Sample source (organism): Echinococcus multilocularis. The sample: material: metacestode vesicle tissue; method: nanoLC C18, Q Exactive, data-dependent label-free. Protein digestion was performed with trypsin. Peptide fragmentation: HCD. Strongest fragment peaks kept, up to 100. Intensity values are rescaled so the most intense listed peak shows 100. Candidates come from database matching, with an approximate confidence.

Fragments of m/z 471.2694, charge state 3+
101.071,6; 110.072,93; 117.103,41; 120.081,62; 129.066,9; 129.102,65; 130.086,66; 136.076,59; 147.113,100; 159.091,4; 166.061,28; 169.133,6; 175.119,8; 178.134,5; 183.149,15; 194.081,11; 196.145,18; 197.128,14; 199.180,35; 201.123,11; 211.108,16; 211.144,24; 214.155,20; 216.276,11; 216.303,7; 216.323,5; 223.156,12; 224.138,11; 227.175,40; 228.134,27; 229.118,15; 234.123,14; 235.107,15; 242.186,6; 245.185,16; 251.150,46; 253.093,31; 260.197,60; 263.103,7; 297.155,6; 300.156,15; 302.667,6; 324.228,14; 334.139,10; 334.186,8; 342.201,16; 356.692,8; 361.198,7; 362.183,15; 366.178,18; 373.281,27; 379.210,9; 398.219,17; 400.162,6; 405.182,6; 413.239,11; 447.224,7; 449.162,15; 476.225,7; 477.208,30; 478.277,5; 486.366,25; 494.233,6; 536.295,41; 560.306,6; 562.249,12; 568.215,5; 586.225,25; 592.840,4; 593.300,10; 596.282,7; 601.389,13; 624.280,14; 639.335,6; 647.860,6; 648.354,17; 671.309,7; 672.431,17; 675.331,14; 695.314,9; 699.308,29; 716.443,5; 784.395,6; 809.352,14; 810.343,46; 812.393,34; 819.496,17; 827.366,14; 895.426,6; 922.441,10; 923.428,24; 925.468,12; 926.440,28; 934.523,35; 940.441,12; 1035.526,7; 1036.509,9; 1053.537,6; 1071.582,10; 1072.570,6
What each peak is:
ion	m/z
y1	147.113
y2	260.197
y3	373.281
y4	486.366
y5	601.389
y6	672.431
y7	819.496
y8	934.523
y9	1071.582
y9^2+	536.295
y10^2+	592.840
b2	228.134
b4	478.277
b5	593.300
b5^2+	297.155
b8	926.440
y1-H2O	129.102
y1-NH3	130.086
y2-H2O	242.186
y11-H2O^2+	647.860
y11-NH3^2+	648.354
b2-NH3	211.108
internal ADI	300.156
internal DFA	334.139
internal DIL	342.201
internal IHD	366.178
internal QIH	379.210
internal HDF	400.162
internal ADIL	413.239
internal FADI	447.224
internal QIHD	494.233
Imm-Q	101.071
Imm-H	110.072
Imm-F	120.081
Likeliest peptide: VQIHDFADILIK, probability 99%
Calculated mass: 1410.7871 Da
Mass error: -0.5 ppm
Share of listed intensity explained: 46%
Bond coverage: 10 of 11
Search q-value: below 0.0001
Species: Echinococcus multilocularis
Observed mass: 1410.786 Da